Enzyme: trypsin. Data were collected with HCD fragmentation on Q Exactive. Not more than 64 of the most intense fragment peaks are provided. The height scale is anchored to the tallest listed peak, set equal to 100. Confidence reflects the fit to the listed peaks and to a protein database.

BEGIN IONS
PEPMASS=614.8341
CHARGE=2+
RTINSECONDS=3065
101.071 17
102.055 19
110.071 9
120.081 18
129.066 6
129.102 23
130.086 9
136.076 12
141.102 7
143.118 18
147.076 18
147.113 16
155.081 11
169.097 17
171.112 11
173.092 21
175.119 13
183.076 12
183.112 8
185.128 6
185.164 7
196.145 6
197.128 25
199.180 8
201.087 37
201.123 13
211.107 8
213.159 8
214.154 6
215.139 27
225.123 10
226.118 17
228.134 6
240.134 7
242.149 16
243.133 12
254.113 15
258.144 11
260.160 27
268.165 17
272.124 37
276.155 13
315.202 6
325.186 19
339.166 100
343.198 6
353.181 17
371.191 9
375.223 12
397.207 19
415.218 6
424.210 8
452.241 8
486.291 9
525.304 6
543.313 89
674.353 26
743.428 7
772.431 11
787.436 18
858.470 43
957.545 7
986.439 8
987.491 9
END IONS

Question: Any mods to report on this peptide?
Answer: No, nothing to report.

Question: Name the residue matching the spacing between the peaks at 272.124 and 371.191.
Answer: The gap comes to 99.067. The residue that fits is valine (V), residue mass 99.068.

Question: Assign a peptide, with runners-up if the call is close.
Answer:
  EAAVALMPAVEK [very high]

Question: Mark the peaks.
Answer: 102.055 -> a1, 129.102 -> y1-18, 130.086 -> y1-17, 147.113 -> y1, 173.092 -> a2, 183.076 -> b2-18, 201.087 -> b2, 242.149 -> int(AAV), 254.113 -> b3-18, 258.144 -> y2-18, 268.165 -> int(PAV), 272.124 -> b3, 276.155 -> y2, 343.198 -> a4, 353.181 -> b4-18, 371.191 -> b4, 375.223 -> y3, 397.207 -> int(PAVE), 525.304 -> y5-18, 543.313 -> y5, 674.353 -> y6, 787.436 -> y7, 858.470 -> y8, 957.545 -> y9

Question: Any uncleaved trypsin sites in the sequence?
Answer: No missed sites.

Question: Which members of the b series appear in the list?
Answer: b2, b3 and b4.

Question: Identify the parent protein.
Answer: Probable 26S proteasome non-ATPase regulatory subunit 3 (Rpn3, P25161), residues 91 to 102 (shared; other genes: 1).

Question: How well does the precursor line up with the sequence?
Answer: The m/z should be 614.8339 in theory, so the error is +0.3 ppm.